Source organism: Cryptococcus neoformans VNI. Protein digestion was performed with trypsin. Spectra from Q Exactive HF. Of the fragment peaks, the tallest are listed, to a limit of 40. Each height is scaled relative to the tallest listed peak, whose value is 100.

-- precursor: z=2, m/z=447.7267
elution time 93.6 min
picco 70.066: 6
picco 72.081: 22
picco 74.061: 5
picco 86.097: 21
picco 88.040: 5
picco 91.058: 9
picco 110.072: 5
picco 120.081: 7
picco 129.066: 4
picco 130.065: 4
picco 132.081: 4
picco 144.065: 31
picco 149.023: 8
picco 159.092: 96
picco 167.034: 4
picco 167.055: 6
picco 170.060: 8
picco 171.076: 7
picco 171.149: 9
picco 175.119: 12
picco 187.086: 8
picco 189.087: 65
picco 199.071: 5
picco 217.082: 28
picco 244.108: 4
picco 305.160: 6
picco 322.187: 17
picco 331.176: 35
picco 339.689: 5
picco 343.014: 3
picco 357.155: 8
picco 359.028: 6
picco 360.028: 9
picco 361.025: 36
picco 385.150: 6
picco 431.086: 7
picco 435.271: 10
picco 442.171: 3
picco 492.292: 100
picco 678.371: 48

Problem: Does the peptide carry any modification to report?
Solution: Modifications to report: none.

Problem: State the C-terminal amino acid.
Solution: Arginine, written R.

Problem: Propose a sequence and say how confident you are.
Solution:
* DTWGIFR (0.99)

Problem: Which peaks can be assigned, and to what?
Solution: {"74.061": "immonium T", "86.097": "immonium L/I", "88.040": "a1", "120.081": "immonium F", "159.092": "immonium W", "175.119": "y1", "189.087": "a2", "199.071": "b2-H2O", "217.082": "b2", "244.108": "int WG", "305.160": "y2-NH3", "322.187": "y2", "331.176": "y5-NH3^2", "339.689": "y5^2", "385.150": "b3-H2O", "435.271": "y3", "442.171": "b4-H2O", "492.292": "y4", "678.371": "y5"}

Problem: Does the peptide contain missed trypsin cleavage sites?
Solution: None.

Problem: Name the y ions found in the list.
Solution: y1, y2, y3, y4 and y5.

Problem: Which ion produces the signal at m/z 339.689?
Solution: Identity of m/z 339.689: y5^2 - the last 5 residues (WGIFR), charge 2+.

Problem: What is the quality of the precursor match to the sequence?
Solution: m/z (calc) = 447.7271; error = -0.8 ppm.